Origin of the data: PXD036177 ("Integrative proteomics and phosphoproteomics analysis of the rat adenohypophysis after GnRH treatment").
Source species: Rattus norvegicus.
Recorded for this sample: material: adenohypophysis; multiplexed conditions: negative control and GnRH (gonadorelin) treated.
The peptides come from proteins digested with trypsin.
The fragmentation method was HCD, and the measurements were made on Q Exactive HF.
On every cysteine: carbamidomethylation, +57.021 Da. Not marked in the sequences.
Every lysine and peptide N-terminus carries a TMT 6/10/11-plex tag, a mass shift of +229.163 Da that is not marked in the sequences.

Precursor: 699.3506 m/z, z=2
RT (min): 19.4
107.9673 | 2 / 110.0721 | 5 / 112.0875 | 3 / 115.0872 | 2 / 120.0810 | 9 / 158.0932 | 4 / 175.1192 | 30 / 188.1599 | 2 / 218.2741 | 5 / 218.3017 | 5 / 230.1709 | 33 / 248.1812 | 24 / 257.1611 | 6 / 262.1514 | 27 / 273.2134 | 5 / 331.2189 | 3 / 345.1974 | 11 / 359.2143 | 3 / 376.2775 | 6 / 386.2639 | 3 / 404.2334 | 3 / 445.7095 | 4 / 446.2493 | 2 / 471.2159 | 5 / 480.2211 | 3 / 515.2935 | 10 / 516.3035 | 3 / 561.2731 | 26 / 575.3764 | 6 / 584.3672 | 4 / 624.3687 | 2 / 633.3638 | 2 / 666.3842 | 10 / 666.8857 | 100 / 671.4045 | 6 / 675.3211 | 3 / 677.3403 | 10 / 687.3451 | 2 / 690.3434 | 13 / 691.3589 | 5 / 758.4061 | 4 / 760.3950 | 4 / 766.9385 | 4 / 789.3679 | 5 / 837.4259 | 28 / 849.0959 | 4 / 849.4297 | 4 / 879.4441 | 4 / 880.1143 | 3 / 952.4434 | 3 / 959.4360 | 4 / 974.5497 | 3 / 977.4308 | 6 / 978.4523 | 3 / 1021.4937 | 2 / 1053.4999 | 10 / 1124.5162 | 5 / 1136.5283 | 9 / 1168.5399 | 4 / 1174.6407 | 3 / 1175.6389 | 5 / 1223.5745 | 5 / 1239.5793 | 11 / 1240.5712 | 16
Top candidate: DTDGGNTSFVR
Probability correct: 99%
Runners-up: none
Elemental formula: C55[13C]4H93N16[15N]O22; Calculated mass: 1396.6786 Da; Precursor error: +5.8 ppm; Backbone bonds with an ion: 8 of 10; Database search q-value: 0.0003; Protein match: Apoptotic protease-activating factor 1 (Apaf1, Q9EPV5); Species: Rattus norvegicus; Neutral mass: 1396.687 Da
Peak labels:
107.9673 | 2 = ? / 110.0721 | 5 = ? / 112.0875 | 3 = imm. R-NH3 / 115.0872 | 2 = ? / 120.0810 | 9 = imm. F / 158.0932 | 4 = y1-NH3 / 175.1192 | 30 = y1 / 188.1599 | 2 = ? / 218.2741 | 5 = ? / 218.3017 | 5 = ? / 230.1709 | 33 = tag ion / 248.1812 | 24 = ? / 257.1611 | 6 = y2-NH3 / 262.1514 | 27 = ? / 273.2134 | 5 = ? / 331.2189 | 3 = ? / 345.1974 | 11 = b1 / 359.2143 | 3 = ? / 376.2775 | 6 = ? / 386.2639 | 3 = ? / 404.2334 | 3 = y3-NH3 / 445.7095 | 4 = ? / 446.2493 | 2 = b2 / 471.2159 | 5 = ? / 480.2211 | 3 = ? / 515.2935 | 10 = ? / 516.3035 | 3 = ? / 561.2731 | 26 = b3 / 575.3764 | 6 = ? / 584.3672 | 4 = ? / 624.3687 | 2 = ? / 633.3638 | 2 = ? / 666.3842 | 10 = ? / 666.8857 | 100 = ? / 671.4045 | 6 = ? / 675.3211 | 3 = b5 / 677.3403 | 10 = ? / 687.3451 | 2 = ? / 690.3434 | 13 = precursor-H2O(2+) / 691.3589 | 5 = ? / 758.4061 | 4 = ? / 760.3950 | 4 = ? / 766.9385 | 4 = ? / 789.3679 | 5 = b6 / 837.4259 | 28 = y8 / 849.0959 | 4 = ? / 849.4297 | 4 = ? / 879.4441 | 4 = ? / 880.1143 | 3 = ? / 952.4434 | 3 = y9 / 959.4360 | 4 = b8-H2O / 974.5497 | 3 = ? / 977.4308 | 6 = b8 / 978.4523 | 3 = ? / 1021.4937 | 2 = ? / 1053.4999 | 10 = y10 / 1124.5162 | 5 = b9 / 1136.5283 | 9 = ? / 1168.5399 | 4 = ? / 1174.6407 | 3 = ? / 1175.6389 | 5 = ? / 1223.5745 | 5 = b10 / 1239.5793 | 11 = ? / 1240.5712 | 16 = ?